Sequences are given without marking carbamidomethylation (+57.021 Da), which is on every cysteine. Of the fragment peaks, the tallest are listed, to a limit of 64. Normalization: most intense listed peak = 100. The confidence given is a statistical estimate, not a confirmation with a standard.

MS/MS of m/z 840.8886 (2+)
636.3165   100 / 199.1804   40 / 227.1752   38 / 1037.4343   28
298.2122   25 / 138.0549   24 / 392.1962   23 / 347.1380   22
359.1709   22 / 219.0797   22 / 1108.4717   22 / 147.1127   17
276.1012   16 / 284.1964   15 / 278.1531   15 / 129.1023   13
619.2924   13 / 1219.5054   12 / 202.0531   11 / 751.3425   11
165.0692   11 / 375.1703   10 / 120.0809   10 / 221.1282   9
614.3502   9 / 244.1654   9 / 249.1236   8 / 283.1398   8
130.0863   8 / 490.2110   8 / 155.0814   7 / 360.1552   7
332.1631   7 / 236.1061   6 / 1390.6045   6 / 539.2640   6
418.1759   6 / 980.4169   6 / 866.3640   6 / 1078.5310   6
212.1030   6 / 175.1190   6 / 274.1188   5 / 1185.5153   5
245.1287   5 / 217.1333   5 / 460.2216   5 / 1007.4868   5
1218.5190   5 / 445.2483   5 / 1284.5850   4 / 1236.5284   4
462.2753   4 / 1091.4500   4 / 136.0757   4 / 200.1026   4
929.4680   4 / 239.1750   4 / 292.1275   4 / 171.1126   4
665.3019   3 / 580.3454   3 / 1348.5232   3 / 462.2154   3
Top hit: LLAM[+15.9949]QAGNDDPFNMK
ID confidence: almost certain
Modified residues: oxidation on M4
Error: -1.2 ppm
Explained intensity: 75%
Source protein: Cytochrome c oxidase subunit 5B, mitochondrial (LOC118277133, A0A2H1VHM4)
Taxon: Spodoptera frugiperda
Neutral mass: 1679.763 Da
Matched peaks: 636.3165 = y5; 199.1804 = a2; 227.1752 = b2; 1037.4343 = y9; 298.2122 = b3; 392.1962 = y3; 347.1380 = internal AM[+15.9949]Q; 359.1709 = internal PFN; 219.0797 = internal AM[+15.9949]; 1108.4717 = y10; 147.1127 = y1; 276.1012 = internal M[+15.9949]Q; 278.1531 = y2; 129.1023 = y1-H2O; 619.2924 = y5-NH3; 1219.5054 = y11-NH3; 751.3425 = y6; 375.1703 = y3-NH3; 120.0809 = imm F; 130.0863 = y1-NH3; 490.2110 = internal PFNM; 360.1552 = internal DPF; 332.1631 = internal LAM[+15.9949]; 1390.6045 = y13-CH4SO; 539.2640 = y4; 418.1759 = internal AM[+15.9949]QA; 980.4169 = y8; 866.3640 = y7; 245.1287 = internal PF; 217.1333 = internal PF-CO; 460.2216 = internal LAM[+15.9949]Q; 1218.5190 = y11-H2O; 445.2483 = b4; 1236.5284 = y11; 1091.4500 = y10-NH3; 200.1026 = internal QA; 580.3454 = b6-CH4SO

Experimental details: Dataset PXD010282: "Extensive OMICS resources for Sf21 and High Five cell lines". The study's record names Spodoptera frugiperda and Trichoplusia ni. The sample: strain: Sf21; material: cells; extract: tryptic peptides, high pH reversed-phase prefractionated; method: MaxQuant Andromeda peak list, HCD FTMS. Protein cleavage by trypsin. Note that fragments of known charge are reported as if singly charged.